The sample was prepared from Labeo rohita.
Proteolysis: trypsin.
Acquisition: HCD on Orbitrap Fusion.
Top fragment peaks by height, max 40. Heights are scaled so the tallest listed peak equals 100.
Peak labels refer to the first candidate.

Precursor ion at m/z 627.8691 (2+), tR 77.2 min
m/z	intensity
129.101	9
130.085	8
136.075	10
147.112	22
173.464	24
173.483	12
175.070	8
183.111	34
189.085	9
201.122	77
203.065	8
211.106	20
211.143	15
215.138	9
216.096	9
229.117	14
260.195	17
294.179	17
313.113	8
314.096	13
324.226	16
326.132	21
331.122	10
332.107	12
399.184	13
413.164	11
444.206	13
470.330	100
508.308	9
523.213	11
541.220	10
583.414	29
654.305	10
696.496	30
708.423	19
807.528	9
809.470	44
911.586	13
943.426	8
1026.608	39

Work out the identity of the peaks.
y1 at 147.112, y2 at 260.195, y4 at 470.330, y5 at 583.414, y6 at 696.496, y8 at 911.586, y9 at 1026.608, b2 at 229.117, y1-18 at 129.101, y1-17 at 130.085, y7-17 at 807.528, b2-18 at 211.106, b3-18 at 326.132, b4-18 at 413.164, b5-18 at 541.220, b6-18 at 654.305, a2 at 201.122, int DS-28 at 175.070, int DS at 203.065, int LP at 211.143, int SQ at 216.096, int DSQ-18 at 313.113, int LLP at 324.226, int DSQ at 331.122, int DSQL at 444.206

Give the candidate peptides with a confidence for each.
EVDSQLLPLIK
ID confidence: 99%
Another precursor seems to contribute: ESDITSLTIFK (2+, m/z 627.34): y2 at 294.179, b3 at 332.107, y4 at 508.308, y6 at 708.423, y7 at 809.470